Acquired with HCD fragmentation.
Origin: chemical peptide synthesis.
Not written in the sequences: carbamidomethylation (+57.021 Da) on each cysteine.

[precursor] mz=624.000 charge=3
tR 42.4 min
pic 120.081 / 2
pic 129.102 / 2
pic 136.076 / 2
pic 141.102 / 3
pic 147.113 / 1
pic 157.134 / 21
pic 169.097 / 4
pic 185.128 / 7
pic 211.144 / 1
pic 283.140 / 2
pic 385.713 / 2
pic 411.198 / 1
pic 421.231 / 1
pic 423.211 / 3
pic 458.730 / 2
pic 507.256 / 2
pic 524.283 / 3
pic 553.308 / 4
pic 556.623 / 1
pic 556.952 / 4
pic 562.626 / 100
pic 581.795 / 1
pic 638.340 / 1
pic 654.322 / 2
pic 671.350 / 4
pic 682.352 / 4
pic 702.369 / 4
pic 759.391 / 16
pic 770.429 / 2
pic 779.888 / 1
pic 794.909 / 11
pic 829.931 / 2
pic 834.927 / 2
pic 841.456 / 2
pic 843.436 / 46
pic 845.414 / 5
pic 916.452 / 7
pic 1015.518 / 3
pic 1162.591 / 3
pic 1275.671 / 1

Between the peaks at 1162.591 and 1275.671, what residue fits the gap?
With a residue mass of 113.084, leucine or isoleucine (L/I) matches the gap of 113.080.

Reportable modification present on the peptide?
No.

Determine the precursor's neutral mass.
1868.978 Da, where the mass equals 3 times (m/z − 1.00728).

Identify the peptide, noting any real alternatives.
AIPANGALFVAYEYSRK, confident

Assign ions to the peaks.
147.113  y1
553.308  y4
682.352  y5
845.414  y6
423.211  y6^2
916.452  y7
458.730  y7^2
1015.518  y8
1162.591  y9
581.795  y9^2
1275.671  y10
638.340  y10^2
702.369  y12^2
759.391  y13^2
794.909  y14^2
843.436  y15^2
562.626  y15^3
185.128  b2
524.283  b6
129.102  y1-H2O
834.927  y15-NH3^2
507.256  b6-NH3
157.134  a2
141.102  PA-CO internal
169.097  PA internal
211.144  IP internal
283.140  PAN internal
411.198  PANGA internal
120.081  immonium F
136.076  immonium Y